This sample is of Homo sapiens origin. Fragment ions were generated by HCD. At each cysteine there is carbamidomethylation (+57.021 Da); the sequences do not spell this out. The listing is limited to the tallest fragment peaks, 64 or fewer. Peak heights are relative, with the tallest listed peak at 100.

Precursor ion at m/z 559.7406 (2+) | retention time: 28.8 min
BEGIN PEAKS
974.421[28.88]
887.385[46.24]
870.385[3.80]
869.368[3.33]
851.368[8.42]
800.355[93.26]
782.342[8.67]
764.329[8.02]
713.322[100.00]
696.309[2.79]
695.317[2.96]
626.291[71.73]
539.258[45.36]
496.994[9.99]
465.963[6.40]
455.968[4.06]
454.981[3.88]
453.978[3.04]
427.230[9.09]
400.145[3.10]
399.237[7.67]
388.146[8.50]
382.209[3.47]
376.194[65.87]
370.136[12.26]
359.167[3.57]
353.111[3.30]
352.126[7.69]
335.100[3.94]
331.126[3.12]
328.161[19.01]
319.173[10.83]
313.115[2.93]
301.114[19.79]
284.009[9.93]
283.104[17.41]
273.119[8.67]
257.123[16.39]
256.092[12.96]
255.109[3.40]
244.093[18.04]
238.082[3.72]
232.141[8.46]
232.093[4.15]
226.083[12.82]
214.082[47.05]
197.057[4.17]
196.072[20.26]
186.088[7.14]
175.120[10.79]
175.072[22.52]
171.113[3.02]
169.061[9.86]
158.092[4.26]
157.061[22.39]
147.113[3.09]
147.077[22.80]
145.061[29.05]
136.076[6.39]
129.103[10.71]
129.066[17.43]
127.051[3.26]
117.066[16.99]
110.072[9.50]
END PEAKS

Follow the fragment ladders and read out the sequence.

The precursor at m/z 559.7406 with charge 2+ has a neutral mass of 1117.467 Da.

Stepping through the y ions from the C-terminus, beginning from water plus a proton (19.018):
y1 175.120: +156.102 = R
y2 232.141: +57.021 = G
y3 319.173: +87.032 = S
y4 376.194: +57.021 = G
y5 539.258: +163.064 = Y
y6 626.291: +87.033 = S
y7 713.322: +87.031 = S
y8 800.355: +87.033 = S
y9 887.385: +87.030 = S
y10 974.421: +87.036 = S
Taking the last y ion from MH+ leaves 144.05 = possibly G + S (order not shown)

b series, reading in from the N-terminus, initial value a proton (1.007):
b2 145.061: +144.054 = possibly G + S (order not shown)
b3 232.093: +87.032 = S

Sequence with mass gaps: [144.054 Da]SSSSSYGSGR.

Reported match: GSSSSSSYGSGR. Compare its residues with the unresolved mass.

144.054 = GS (calculated 144.053)
Calculated mass 1117.464 Da; observed 1117.467 Da.

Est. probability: 0.99
Assigned peaks: y7 = 713.322; y8 = 800.355; y6 = 626.291; y4 = 376.194; b3-H2O = 214.082; y9 = 887.385; y5 = 539.258; b2 = 145.061; y10 = 974.421; internal-SS-CO = 147.077; internal-SS = 175.072; internal-SS-H2O = 157.061; b4-H2O = 301.114; a2 = 117.066; y3 = 319.173; y1 = 175.120; y8-H2O = 782.342; b5-H2O = 388.146; y2 = 232.141; immonium Y = 136.076; y1-NH3 = 158.092; b3 = 232.093; y4-NH3 = 359.167; b2-H2O = 127.051; y7-H2O = 695.317